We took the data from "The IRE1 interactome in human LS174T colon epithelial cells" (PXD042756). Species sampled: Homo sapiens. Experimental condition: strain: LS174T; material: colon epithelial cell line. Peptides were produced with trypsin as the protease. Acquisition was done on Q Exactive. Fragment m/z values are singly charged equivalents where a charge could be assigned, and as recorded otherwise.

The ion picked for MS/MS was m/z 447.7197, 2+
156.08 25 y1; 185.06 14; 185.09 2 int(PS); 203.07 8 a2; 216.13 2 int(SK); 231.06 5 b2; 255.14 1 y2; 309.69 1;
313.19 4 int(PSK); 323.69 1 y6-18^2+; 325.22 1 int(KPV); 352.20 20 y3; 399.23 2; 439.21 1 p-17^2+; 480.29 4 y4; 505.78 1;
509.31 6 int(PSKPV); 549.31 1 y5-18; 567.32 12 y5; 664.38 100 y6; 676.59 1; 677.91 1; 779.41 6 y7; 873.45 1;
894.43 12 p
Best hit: DDPSKPVH, 0.99
Molecular formula: C38H59N11O14; Precursor error: +0.6 ppm; Cleavages seen: 7 of 7; Protein: Large ribosomal subunit protein uL3 (RPL3, P39023); Taxon: Homo sapiens; Cleavage: one end was not made by the enzyme; Order not fixed by the main ion series: none